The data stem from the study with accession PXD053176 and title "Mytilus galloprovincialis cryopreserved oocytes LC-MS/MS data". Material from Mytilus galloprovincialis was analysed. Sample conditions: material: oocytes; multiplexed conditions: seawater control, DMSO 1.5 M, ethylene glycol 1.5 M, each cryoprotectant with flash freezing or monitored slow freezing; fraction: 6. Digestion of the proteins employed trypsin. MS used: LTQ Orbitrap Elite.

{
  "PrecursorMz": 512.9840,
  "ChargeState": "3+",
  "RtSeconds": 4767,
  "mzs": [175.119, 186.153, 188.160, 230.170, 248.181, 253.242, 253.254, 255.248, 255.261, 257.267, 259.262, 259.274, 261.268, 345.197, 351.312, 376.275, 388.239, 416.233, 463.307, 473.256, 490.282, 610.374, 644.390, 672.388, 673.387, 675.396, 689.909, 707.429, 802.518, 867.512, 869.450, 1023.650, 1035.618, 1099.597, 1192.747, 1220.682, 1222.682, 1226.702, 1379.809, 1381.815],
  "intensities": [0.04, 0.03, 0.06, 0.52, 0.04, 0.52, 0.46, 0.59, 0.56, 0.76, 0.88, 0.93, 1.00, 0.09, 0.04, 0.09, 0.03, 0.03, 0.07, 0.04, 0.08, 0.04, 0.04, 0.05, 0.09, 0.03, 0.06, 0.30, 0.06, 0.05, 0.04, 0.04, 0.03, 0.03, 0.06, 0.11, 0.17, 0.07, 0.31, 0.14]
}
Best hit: [+229.1629]-DAGK[+229.1629]PFSK[+229.1629] (90%)
PTMs: a TMT 6/10/11-plex tag on the N-terminus, a TMT 6/10/11-plex tag on K4 and a TMT 6/10/11-plex tag on K8
Error: +1.4 ppm
Explained intensity: 15%
Cleavages seen: 7 of 7
Precursor neutral mass: 1535.930 Da
Order not fixed by the main ion series: none
Ions assigned:
| m/z | ion |
|---|---|
| 230.170 | whole tag |
| 707.429 | y4 |
| 345.197 | b1 |
| 376.275 | y1 |
| 463.307 | y2 |
| 1192.747 | y7 |
| 473.256 | b3 |
| 610.374 | y3 |
| 388.239 | a2 |
| 416.233 | b2 |